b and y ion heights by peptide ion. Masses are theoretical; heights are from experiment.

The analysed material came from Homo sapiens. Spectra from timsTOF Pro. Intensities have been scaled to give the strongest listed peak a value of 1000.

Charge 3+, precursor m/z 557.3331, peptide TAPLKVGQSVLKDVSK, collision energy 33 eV
288.671/719 = y5^2
333.213/509 = y3
345.213/620 = y6^2
448.240/562 = y4
576.335/754 = y5
580.338/708 = y11^2
644.385/409 = y12^2
689.419/444 = y6
700.927/801 = y13^2
749.454/1000 = y14^2
784.972/427 = y15^2
788.488/251 = y7
875.520/438 = y8
1060.600/205 = y10
1159.668/181 = y11

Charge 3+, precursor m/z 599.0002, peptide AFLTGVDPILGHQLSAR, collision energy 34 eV
219.113/597 = b2
332.197/899 = b3
441.251/497 = y8^2
490.266/517 = b5
497.793/919 = y9^2
546.320/792 = y10^2
574.331/322 = y5
603.833/665 = y11^2
653.367/698 = y12^2
681.878/1000 = y13^2
711.390/416 = y6
732.402/685 = y14^2
768.411/450 = y7
788.944/853 = y15^2
862.478/201 = y16^2
881.495/450 = y8
994.579/436 = y9
1091.632/154 = y10
1206.659/510 = y11

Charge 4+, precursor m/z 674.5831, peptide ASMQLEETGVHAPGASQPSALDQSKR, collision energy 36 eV
501.272/1000 = y9^2
518.305/76 = y4
633.331/924 = y5
660.302/458 = b6
721.373/907 = y14^2
746.416/500 = y6
817.453/424 = y7
904.485/712 = y8
1001.537/212 = y9
1083.033/848 = y21^2

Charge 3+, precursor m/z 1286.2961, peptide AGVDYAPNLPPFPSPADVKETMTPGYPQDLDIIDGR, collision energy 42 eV
343.161/1000 = b4
577.262/396 = b6
901.441/198 = b9
998.494/783 = b10
1141.585/349 = y10
1242.615/717 = b12
1478.724/434 = y27^2

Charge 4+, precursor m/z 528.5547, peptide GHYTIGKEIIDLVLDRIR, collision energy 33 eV
442.787/825 = y7^2
444.304/83 = y3
459.199/933 = b4
500.301/750 = y8^2
556.843/950 = y9^2
613.385/292 = y10^2
629.304/383 = b6
677.906/417 = y11^2
757.399/483 = b7
770.464/583 = y13^2
771.484/1000 = y6
1112.679/575 = y9

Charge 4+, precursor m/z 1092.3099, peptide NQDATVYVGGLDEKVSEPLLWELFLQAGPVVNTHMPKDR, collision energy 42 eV
358.136/1000 = b3
429.173/431 = b4
515.294/747 = y4
675.851/390 = y12^2
775.399/685 = y14^2
891.421/459 = b8
1065.042/589 = b20^2
1119.578/68 = y19^2
1233.575/507 = b12
1279.145/123 = b23^2
1409.221/418 = b25^2
1438.760/568 = y25^2

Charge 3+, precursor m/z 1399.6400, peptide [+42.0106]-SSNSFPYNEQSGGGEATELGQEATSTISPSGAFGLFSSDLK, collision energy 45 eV
565.225/758 = b5
662.278/359 = b6
696.356/773 = y6
706.856/609 = y14^2
825.341/391 = b7
907.962/469 = y18^2
939.384/477 = b8
943.481/383 = y19^2
1008.002/1000 = y20^2
1013.530/602 = y9
1068.427/414 = b9
1084.567/78 = y10
1100.542/945 = y22^2
1157.084/391 = y23^2
1272.129/922 = y25^2
1307.648/430 = y26^2
1325.674/461 = y13
1412.706/531 = y14
1429.191/836 = y29^2

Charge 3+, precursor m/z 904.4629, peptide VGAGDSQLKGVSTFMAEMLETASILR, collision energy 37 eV
395.227/1000 = y7^2
488.319/396 = y4
506.775/906 = b11^2
559.356/425 = y5
615.273/130 = b7
660.404/540 = y6
674.349/834 = b14^2
728.357/317 = b8
789.446/403 = y7
839.909/568 = b17^2
902.531/475 = y8
905.429/460 = b18^2
913.474/446 = b10
961.971/324 = b19^2
1012.542/460 = b11
1033.571/374 = y9
1099.574/65 = b12
1156.603/65 = y21^2
1162.614/331 = y10
1200.622/281 = b13
1212.593/65 = b24^2
1233.651/432 = y11
1347.690/295 = b14

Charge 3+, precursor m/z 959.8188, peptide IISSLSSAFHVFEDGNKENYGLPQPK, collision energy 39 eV
244.166/764 = y2
401.239/876 = b4
514.324/348 = b5
639.382/461 = y6
759.425/259 = b8
916.489/697 = y8
981.484/809 = b18^2
1182.566/978 = y21^2
1326.141/1000 = y24^2

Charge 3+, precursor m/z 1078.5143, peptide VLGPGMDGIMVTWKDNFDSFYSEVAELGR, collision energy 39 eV
232.140/855 = y2
555.296/1000 = b6
644.373/907 = y6
840.428/464 = b9
860.447/629 = y8
938.939/917 = y16^2
1023.511/516 = y9
1031.979/732 = y17^2
1082.503/866 = y18^2
1170.579/711 = y10
1257.611/835 = y11
1340.123/423 = y23^2

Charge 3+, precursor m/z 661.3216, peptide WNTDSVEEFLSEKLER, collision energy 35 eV
301.130/566 = b2
381.211/559 = y6^2
402.177/467 = b3
517.204/546 = b4
545.341/362 = y4
640.330/1000 = y10^2
674.383/559 = y5
689.864/710 = y11^2
733.380/579 = y12^2
761.415/526 = y6
790.894/678 = y13^2
832.347/454 = b7
841.418/697 = y14^2
874.499/520 = y7
898.439/309 = y15^2
961.390/158 = b8
1021.568/250 = y8
1150.610/349 = y9
1279.653/276 = y10

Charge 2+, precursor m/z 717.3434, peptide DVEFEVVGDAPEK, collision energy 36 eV
373.208/773 = y3
444.245/680 = y4
559.272/773 = y5
616.294/814 = y6
715.362/959 = y7
719.325/495 = b6
814.430/670 = y8
943.473/1000 = y9
1090.542/433 = y10

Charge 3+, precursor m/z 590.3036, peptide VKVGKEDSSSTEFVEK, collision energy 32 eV
276.155/442 = y2
327.239/337 = b3
375.224/818 = y3
376.695/558 = y6^2
522.292/365 = y4
559.788/425 = b11^2
624.309/536 = b12^2
651.335/376 = y5
693.325/950 = y12^2
721.836/834 = y13^2
752.383/829 = y6
756.425/503 = b7
771.370/1000 = y14^2
811.899/293 = b15^2
835.418/448 = y15^2
839.415/392 = y7
926.447/354 = y8
930.489/116 = b9
1013.479/448 = y9
1017.521/337 = b10
1128.505/437 = y10
1247.611/282 = b12
1257.548/116 = y11

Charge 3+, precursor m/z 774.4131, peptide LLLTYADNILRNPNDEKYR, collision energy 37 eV
227.175/470 = b2
441.307/417 = b4
461.225/583 = y7^2
595.320/1000 = y4
596.297/497 = y9^2
604.370/437 = b5
709.381/662 = y11^2
766.402/464 = y12^2
823.916/66 = y13^2
824.390/483 = y6
859.434/920 = y14^2
904.477/537 = b8
928.481/212 = b16^2
940.966/708 = y15^2
991.490/609 = y16^2
992.529/623 = b17^2
1017.562/834 = b9
1048.032/656 = y17^2
1104.574/749 = y18^2
1286.747/292 = b11